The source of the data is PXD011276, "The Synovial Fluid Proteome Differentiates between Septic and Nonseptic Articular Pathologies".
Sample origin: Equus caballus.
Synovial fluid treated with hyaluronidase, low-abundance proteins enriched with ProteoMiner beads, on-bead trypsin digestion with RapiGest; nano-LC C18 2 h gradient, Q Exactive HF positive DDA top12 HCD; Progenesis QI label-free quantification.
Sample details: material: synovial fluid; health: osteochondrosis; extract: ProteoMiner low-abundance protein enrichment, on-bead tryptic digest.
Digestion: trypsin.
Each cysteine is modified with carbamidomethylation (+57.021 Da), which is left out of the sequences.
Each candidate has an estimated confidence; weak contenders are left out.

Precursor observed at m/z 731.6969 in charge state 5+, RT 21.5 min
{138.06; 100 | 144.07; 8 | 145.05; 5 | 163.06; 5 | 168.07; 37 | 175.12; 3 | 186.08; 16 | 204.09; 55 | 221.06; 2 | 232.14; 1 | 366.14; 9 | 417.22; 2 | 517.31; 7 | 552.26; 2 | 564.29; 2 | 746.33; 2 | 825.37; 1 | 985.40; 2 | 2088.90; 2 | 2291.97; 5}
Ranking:
1. RHEEGHMLNCTCFGQGR with an N-glycan of about 1566 Da, composition not settled (90%)
Labelled peaks:
138.06 → HexNAc fragment
144.07 → HexNAc fragment
168.07 → HexNAc-2H2O
175.12 → y1
186.08 → HexNAc-H2O
204.09 → HexNAc
232.14 → y2
366.14 → HexHexNAc
417.22 → y4
552.26 → b4
564.29 → y5
746.33 → b6
825.37 → y7
985.40 → y8
2088.90 → Y0
2291.97 → Y1